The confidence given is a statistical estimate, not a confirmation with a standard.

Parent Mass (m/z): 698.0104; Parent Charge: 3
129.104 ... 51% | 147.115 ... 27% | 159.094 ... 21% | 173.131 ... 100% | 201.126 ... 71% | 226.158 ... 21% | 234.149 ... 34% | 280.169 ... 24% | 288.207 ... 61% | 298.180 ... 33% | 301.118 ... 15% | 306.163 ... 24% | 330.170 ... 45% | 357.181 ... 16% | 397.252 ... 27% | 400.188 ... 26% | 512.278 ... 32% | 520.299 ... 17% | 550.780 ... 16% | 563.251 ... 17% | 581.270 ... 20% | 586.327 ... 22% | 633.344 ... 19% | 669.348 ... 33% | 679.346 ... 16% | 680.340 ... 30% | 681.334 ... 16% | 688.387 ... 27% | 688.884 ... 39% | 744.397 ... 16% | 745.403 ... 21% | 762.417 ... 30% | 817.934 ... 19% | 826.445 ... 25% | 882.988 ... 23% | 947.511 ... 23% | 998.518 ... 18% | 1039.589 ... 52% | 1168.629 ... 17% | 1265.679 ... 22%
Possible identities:
#1 WFADKADYANQLHEDLR: 60%
Precursor neutral mass: 2091.009 Da
Matched peaks: {"159.094": "W immonium", "288.207": "y2", "306.163": "a2"}

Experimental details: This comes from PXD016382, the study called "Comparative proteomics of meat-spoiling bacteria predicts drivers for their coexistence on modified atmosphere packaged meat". Recorded for this sample: material: bacterial cells; medium: meat simulation medium; time: exponential growth phase. Digestion of the proteins employed trypsin. Fragment spectra were generated by HCD and measured on Q Exactive HF-X.